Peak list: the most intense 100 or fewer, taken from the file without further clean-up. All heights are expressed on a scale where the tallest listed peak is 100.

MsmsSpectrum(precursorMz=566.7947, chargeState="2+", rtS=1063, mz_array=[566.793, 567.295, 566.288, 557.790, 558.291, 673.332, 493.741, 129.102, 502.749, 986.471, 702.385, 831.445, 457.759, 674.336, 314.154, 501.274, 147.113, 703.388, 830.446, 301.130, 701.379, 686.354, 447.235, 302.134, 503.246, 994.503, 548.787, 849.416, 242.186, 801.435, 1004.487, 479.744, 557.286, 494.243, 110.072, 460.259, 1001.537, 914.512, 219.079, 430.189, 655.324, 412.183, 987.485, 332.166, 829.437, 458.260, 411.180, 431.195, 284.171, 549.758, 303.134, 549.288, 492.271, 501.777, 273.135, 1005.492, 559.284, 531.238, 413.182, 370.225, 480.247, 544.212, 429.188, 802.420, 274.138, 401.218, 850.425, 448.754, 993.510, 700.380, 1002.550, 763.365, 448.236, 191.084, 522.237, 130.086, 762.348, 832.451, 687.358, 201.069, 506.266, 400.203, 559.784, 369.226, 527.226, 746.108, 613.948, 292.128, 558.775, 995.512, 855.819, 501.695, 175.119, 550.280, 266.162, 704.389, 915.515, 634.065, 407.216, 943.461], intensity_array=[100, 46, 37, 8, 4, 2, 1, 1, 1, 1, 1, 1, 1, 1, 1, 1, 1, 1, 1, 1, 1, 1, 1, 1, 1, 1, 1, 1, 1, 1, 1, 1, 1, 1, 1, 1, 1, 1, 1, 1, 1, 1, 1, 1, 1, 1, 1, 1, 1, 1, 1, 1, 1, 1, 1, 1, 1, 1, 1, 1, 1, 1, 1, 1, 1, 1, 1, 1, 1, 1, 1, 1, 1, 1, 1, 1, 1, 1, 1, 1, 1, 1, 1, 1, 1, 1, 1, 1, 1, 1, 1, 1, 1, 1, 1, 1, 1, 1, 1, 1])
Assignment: MSLKPEYHK, probability 99%
Formula: C51H81N13O14S
Bonds covered: 7 of 8
Neutral mass: 1131.575 Da
Identified fragments: 566.793 (parent 2+), 567.295 (parent 2+ isotope), 557.790 (parent-H2O 2+), 558.291 (parent-H2O 2+ isotope), 673.332 (y5), 493.741 (b8 2+), 129.102 (y1-H2O), 986.471 (b8), 457.759 (y7 2+), 674.336 (y5 isotope), 314.154 (b3-H2O), 501.274 (y8 2+), 147.113 (y1), 301.130 (int YH), 686.354 (b6), 447.235 (y3), 849.416 (b7), 242.186 (int LK), 801.435 (y6), 494.243 (b8 2+ isotope), 110.072 (immonium H), 460.259 (b4), 1001.537 (y8), 914.512 (y7), 219.079 (b2), 655.324 (y5-H2O), 332.166 (b3), 458.260 (y7 2+ isotope), 284.171 (y2), 492.271 (y8-H2O 2+), 501.777 (y8 2+ isotope), 273.135 (int YH-CO), 401.218 (y6 2+), 850.425 (b7 isotope), 448.754 (y7-H2O 2+), 448.236 (y3 isotope), 191.084 (a2), 130.086 (y1-NH3), 687.358 (b6 isotope), 201.069 (b2-H2O), 527.226 (int PEYH), 266.162 (y2-H2O), 915.515 (y7 isotope)

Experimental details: Sample details: run type: standard. Fragmentation | HCD. These are synthetic peptides, not a digest.